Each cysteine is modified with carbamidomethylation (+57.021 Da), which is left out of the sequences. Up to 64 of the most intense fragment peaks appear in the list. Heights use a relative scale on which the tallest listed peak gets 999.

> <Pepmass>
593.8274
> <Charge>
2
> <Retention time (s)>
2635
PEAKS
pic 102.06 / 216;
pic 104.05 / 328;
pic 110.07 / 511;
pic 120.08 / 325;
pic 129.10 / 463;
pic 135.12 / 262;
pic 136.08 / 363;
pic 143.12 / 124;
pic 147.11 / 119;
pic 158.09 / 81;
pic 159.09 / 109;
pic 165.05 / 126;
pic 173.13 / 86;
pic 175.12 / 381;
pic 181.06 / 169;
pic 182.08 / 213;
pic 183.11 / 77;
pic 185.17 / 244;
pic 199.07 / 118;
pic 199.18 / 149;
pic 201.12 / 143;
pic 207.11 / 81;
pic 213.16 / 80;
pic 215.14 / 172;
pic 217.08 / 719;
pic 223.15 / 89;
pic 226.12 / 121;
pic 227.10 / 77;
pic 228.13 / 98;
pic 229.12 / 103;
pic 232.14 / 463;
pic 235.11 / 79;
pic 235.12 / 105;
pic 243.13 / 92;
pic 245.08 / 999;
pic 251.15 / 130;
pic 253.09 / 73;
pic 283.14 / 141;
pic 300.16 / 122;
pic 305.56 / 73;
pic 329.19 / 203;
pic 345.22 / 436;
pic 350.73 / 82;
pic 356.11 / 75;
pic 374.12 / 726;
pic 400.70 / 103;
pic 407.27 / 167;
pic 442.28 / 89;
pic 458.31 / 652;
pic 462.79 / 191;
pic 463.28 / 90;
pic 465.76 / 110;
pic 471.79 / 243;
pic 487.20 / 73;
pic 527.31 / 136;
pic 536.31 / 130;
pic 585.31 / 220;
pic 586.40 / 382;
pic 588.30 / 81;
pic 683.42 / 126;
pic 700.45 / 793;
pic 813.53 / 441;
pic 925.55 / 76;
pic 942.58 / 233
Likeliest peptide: DEELNKLLGR (high)
Modifications: none | Formula: C50H87N15O18 | Calculated monoisotopic mass: 1185.6354 Da | Precursor error: +4.1 ppm | Intensity explained: 59% | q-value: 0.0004 | Precursor neutral mass: 1185.640 Da | Termini: one end was not made by the enzyme | Residues the ladder does not order: none
Annotated peaks: 175.12 [y1] | 232.14 [y2] | 345.22 [y3] | 458.31 [y4] | 586.40 [y5] | 700.45 [y6] | 350.73 [y6^2+] | 813.53 [y7] | 407.27 [y7^2+] | 942.58 [y8] | 471.79 [y8^2+] | 536.31 [y9^2+] | 245.08 [b2] | 374.12 [b3] | 487.20 [b4] | 158.09 [y1-NH3] | 683.42 [y6-NH3] | 925.55 [y8-NH3] | 462.79 [y8-H2O^2+] | 463.28 [y8-NH3^2+] | 527.31 [y9-H2O^2+] | 356.11 [b3-H2O] | 217.08 [a2] | 585.31 [prec-NH3^2+] | 215.14 [int. EL-CO] | 228.13 [int. LN] | 243.13 [int. EL] | 102.06 [imm E]

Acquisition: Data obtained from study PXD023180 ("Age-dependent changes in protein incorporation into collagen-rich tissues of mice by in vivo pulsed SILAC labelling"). Source organism: Mus musculus. Sample conditions: treatment: pulsed SILAC heavy lysine diet. Digestion was done with trypsin. Dissociation method: HCD.